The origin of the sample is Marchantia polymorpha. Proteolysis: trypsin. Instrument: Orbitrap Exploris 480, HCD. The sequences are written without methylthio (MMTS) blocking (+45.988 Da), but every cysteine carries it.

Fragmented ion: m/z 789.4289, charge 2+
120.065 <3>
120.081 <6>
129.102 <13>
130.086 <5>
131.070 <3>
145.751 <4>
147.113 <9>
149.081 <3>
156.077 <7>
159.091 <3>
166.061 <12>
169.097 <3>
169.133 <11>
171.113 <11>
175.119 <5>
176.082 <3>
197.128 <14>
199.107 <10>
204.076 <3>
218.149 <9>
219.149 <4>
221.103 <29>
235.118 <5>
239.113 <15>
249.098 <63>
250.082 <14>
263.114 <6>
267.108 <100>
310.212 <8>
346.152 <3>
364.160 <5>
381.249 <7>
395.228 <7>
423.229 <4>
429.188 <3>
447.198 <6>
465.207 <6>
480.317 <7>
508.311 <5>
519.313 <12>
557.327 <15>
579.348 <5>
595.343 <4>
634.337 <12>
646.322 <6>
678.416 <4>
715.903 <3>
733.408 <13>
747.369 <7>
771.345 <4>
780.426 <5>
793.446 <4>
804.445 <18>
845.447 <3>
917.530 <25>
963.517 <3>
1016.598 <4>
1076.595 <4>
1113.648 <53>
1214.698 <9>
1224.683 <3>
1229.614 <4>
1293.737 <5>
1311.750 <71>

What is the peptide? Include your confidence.
EHPTPVLAVDTSLAK - 99%

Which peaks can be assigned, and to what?
* 147.113 = y1
* 218.149 = y2
* 519.313 = y5
* 634.337 = y6
* 733.408 = y7
* 804.445 = y8
* 917.530 = y9
* 1016.598 = y10
* 1113.648 = y11
* 557.327 = y11++
* 1214.698 = y12
* 1311.750 = y13
* 267.108 = b2
* 364.160 = b3
* 465.207 = b4
* 845.447 = b8
* 423.229 = b8++
* 129.102 = y1-H2O
* 130.086 = y1-NH3
* 1293.737 = y13-H2O
* 715.903 = y14-H2O++
* 249.098 = b2-H2O
* 346.152 = b3-H2O
* 447.198 = b4-H2O
* 1229.614 = b12-H2O
* 239.113 = a2
* 780.426 = parent-H2O++
* 169.133 = int. PV-CO
* 171.113 = int. AV
* 197.128 = int. PV
* 199.107 = int. PT
* 235.118 = int. HP
* 310.212 = int. PVL
* 381.249 = int. PVLA
* 395.228 = int. PTPV
* 480.317 = int. PVLAV
* 508.311 = int. PTPVL
* 579.348 = int. PTPVLA
* 595.343 = int. PVLAVD

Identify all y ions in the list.
y1, y2, y5, y6, y7, y8, y9, y10, y11, y12 and y13.

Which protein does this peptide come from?
C2H2-type domain-containing protein (AXG93_2294s1380, A0A176WEI8), residues 850 to 864.

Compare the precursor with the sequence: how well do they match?
With a calculated m/z of 789.4303, the error comes to -1.8 ppm.